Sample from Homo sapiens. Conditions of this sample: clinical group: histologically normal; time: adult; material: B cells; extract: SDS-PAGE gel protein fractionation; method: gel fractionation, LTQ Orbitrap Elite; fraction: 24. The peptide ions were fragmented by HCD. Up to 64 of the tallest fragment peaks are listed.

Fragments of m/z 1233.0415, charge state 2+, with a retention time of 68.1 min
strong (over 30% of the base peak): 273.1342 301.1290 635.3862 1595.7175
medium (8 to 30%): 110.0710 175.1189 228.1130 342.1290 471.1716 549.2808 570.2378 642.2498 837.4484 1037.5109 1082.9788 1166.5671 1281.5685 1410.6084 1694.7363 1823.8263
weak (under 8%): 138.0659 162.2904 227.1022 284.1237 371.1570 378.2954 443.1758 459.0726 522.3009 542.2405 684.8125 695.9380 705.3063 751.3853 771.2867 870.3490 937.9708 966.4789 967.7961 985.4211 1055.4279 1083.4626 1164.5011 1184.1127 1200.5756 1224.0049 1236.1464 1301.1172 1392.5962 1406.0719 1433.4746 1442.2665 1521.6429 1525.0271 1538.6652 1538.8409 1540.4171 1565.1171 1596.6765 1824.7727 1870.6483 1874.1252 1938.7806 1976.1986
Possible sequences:
  HYPEDEVGQEDEAESDIFSIR (99%)
Mods: none | Theoretical neutral mass: 2464.0666 Da | Mass error: +0.7 ppm | Explained intensity: 69% | Bond coverage: 13 of 20 | Precursor neutral mass: 2464.068 Da | Stretches of unproven order: P3-D5, G8-Q9, E10-D11, S15-D16, F18-I20
Interpreted peaks:
- immonium H, 110.0710
- y1, 175.1189
- int. PE, 227.1022
- a2, 273.1342
- b2, 301.1290
- int. PED, 342.1290
- int. PEDE, 471.1716
- y4, 522.3009
- int. PEDEV, 570.2378
- y5, 635.3862
- b5, 642.2498
- b6, 771.2867
- y7, 837.4484
- b7, 870.3490
- y8, 966.4789
- y9, 1037.5109
- b9, 1055.4279
- y19^2+, 1082.9788
- y20^2+, 1164.5011
- y10, 1166.5671
- y14, 1595.7175
- y16, 1823.8263